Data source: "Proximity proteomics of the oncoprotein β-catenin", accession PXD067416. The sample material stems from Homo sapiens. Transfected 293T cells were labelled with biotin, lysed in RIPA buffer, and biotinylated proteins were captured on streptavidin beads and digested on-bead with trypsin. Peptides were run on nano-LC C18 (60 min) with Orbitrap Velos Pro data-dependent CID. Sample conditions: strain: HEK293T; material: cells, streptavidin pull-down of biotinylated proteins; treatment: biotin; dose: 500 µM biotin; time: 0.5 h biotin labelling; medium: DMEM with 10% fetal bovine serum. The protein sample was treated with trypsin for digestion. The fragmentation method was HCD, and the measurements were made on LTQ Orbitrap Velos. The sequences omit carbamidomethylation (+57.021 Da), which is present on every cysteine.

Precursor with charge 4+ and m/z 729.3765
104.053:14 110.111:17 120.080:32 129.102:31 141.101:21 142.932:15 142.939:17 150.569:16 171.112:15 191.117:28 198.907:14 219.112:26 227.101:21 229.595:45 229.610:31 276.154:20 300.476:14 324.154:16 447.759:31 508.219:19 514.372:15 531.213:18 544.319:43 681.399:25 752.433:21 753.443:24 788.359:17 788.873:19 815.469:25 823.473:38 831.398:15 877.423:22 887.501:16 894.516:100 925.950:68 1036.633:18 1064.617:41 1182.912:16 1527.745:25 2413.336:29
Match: VRPGSALAAAVAPPEPAEPVRDVSWDEK
Match probability: 90%
PTMs: none
Share of listed intensity explained: 49%
Backbone bonds with an ion: 8 of 27
Taxon: Homo sapiens
Neutral mass: 2913.477 Da
Stretches of unproven order: V1-L7, V11-A12, P14-E15, P16-D26, E27-K28
Assigned peaks:
  276.154 y_2
  1527.745 y_13
  877.423 y_15^2
  925.950 y_16^2
  681.399 b_7
  752.433 b_8
  823.473 b_9
  894.516 b_10
  447.759 b_10^2
  1064.617 b_12
  129.102 y_1-H2O
  120.080 b_2-NH3^2
  171.112 int. AV
  227.101 int. PE
  324.154 int. PPE